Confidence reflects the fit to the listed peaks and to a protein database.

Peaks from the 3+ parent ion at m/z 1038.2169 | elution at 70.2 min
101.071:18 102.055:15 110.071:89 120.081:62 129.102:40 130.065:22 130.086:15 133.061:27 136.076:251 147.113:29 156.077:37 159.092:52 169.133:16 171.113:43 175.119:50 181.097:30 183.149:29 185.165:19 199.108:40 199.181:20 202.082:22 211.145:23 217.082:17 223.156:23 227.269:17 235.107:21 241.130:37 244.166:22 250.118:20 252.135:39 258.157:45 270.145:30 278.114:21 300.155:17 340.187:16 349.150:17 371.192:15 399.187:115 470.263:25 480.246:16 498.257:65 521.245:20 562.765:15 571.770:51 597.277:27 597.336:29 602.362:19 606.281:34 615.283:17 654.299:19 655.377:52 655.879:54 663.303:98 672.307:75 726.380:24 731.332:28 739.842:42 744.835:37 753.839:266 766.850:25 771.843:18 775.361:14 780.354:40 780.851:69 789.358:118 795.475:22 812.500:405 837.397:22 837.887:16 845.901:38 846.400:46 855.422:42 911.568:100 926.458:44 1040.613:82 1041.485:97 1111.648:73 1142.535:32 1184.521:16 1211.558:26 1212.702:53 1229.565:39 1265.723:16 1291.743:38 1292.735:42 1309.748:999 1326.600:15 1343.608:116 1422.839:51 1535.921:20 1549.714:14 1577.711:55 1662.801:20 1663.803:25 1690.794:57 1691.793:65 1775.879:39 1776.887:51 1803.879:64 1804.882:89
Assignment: TRPLEEEADTSNYALIPTAEVPLTNLVR
Match confidence: 0.99
Formula: C136H222N36O47; Intensity explained: 85%; Bonds covered: 20 of 27; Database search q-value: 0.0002; Precursor neutral mass: 3111.629 Da; Peptide ends: one end was not made by the enzyme; Order taken from the database: T1-R2, P3-E5, P22-L23, T24-V27
Fragment matches: 175.12 = y1 +R; 602.36 = y5; 812.50 = y7 +PL; 911.57 = y8 +V; 1040.61 = y9 +E; 1111.65 = y10 +A; 1212.70 = y11 +T; 1309.75 = y12 +P; 655.38 = y12^2; 1422.84 = y13 +I; 1535.92 = y14 +L; 258.16 = b2 +TR; 597.34 = b5 +PLE; 726.38 = b6 +E; 855.42 = b7 +E; 926.46 = b8 +A; 1041.49 = b9 +D; 521.25 = b9^2; 1142.54 = b10 +T; 571.77 = b10^2; 1229.57 = b11 +S; 615.28 = b11^2; 1343.61 = b12 +N; 672.31 = b12^2; 753.84 = b13^2 +Y; 1577.71 = b14 +A; 789.36 = b14^2; 1690.79 = b15 +L; 845.90 = b15^2; 1803.88 = b16 +I; 795.48 = y7-17; 1291.74 = y12-18; 241.13 = b2-17; 562.77 = b10-18^2; 1211.56 = b11-18; 606.28 = b11-18^2; 663.30 = b12-18^2; 744.84 = b13-18^2; 780.35 = b14-18^2; 780.85 = b14-17^2; 1549.71 = a14; 1662.80 = a15; 1775.88 = a16; 171.11 = internal PT-28; 181.10 = internal PT-18; 183.15 = internal PL-28; 199.11 = internal PT; 202.08 = internal SN; 211.15 = internal PL; 217.08 = internal DT; 235.11 = internal YA; 250.12 = internal NY-28; 252.14 = internal PTA-18; 270.15 = internal PTA; 278.11 = internal NY; 300.16 = internal AEV; 340.19 = internal PLE; 349.15 = internal NYA; 399.19 = internal PTAE; 498.26 = internal PTAEV; 102.06 = imm(E); 136.08 = imm(Y); 655.88 = y12^2+i; 846.40 = b15^2+i; 1663.80 = a15+i; 1691.79 = b15+i; 1776.89 = a16+i; 1804.88 = b16+i

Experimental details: Cleavage enzyme: trypsin. For these spectra the fragmentation method was HCD.